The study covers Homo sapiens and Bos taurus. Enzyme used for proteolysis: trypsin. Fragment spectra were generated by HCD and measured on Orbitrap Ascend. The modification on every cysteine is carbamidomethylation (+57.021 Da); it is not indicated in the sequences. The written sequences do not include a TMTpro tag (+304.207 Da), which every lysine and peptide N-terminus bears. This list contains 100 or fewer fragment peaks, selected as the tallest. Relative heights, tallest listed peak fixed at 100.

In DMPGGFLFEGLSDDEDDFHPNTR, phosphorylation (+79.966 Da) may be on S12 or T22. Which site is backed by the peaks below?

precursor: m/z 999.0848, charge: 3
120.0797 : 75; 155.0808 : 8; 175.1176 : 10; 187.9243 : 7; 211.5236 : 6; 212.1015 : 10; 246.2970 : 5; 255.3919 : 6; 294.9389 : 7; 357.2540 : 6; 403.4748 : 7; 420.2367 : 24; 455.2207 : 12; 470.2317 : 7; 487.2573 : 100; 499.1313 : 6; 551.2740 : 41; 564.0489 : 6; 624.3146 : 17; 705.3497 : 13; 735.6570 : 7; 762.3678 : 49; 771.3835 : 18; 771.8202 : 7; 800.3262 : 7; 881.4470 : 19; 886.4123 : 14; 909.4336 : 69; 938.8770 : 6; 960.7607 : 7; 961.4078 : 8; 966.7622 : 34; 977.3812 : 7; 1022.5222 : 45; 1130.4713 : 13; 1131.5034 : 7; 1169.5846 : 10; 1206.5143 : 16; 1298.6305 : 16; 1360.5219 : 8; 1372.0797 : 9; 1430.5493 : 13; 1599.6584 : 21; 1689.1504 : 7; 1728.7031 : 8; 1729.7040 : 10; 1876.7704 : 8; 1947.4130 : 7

The signal assigned to y4 at 487.2573, y5 at 624.3146 and y6 at 771.3835 is compatible with S12 and not with T22. It sits on S12: DMPGGFLFEGLS(+79.97)DDEDDFHPNTR.

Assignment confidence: 99%
Fragment assignments: y1 = 175.12, y4 = 487.26, y5 = 624.31, y6 = 771.38, y7 = 886.41, y9 = 1130.47, y11 = 1360.52, b1 = 420.24, b2 = 551.27, b4 = 705.35, b5 = 762.37, b6 = 909.43, b7 = 1022.52, b8 = 1169.58, b9 = 1298.63, y4-17 = 470.23, y13-98^2 = 771.82, y14-98 = 1599.66, y14-98^2 = 800.33, y15-98 = 1728.70, a6 = 881.45, int(PG) = 155.08, int(PN) = 212.10, F immonium = 120.08, y15-98 13C = 1729.70